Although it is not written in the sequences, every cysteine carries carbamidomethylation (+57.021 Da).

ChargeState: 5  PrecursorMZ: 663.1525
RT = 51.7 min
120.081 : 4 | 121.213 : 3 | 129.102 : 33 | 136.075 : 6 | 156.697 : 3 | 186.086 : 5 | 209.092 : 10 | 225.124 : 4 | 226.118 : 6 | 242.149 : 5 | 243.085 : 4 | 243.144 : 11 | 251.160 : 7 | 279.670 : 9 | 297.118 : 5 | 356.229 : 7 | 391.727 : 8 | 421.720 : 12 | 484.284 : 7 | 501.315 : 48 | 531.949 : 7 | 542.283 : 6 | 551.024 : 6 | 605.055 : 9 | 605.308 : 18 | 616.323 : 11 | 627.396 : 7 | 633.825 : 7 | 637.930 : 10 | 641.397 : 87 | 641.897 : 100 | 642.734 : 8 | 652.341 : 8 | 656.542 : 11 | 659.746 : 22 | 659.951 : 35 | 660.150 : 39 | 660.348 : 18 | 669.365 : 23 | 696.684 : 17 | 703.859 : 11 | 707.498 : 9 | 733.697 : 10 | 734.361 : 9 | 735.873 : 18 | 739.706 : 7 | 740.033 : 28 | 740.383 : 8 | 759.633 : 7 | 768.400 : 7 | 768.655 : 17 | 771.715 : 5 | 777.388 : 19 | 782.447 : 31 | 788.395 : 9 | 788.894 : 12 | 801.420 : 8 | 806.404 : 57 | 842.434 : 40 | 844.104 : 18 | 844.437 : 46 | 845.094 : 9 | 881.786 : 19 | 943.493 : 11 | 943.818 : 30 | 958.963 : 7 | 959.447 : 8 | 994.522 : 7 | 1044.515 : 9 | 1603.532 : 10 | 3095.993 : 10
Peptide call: NKLQGQLLSIEHEVEAYKNFKPEDPTRK, very likely, 90%
Elemental formula: C147H235N41O46
Theoretical neutral mass: 3310.7310 Da
Error: -1.5 ppm
Matched intensity: 53%
From protein: Dynamin-3 (DNM3, Q9UQ16)
Residues: 298-325
Precursor neutral mass: 3310.726 Da
Order not fixed by the main ion series: N1-K2, G5-Q6, H12-E15, A16-K18, N19-K21, P22-D24, P25-K28
Fragment ions: 501.315 y4, 251.160 y4++, 842.434 y7, 421.720 y7++, 616.323 y10++, 531.949 y13+++, 1044.515 y17++, 696.684 y17+++, 739.706 y18+++, 777.388 y19+++, 806.404 y20+++, 844.104 y21+++, 881.786 y22+++, 943.493 y24+++, 243.144 b2, 356.229 b3, 484.284 b4, 669.365 b6, 782.447 b7, 391.727 b7++, 129.102 y1-H2O, 788.894 y13-NH3++, 226.118 b2-NH3, 652.341 b6-NH3, 659.746 prec-NH3^5, 120.081 F immonium, 136.075 Y immonium, 659.951 prec-NH3^5 isotope, 660.150 prec-NH3^5 2nd isotope, 660.348 prec-NH3^5 3rd isotope, 844.437 y21+++ isotope

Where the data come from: Sample source (organism): Homo sapiens. The peptides come from proteins digested with trypsin. Peptide fragmentation: HCD.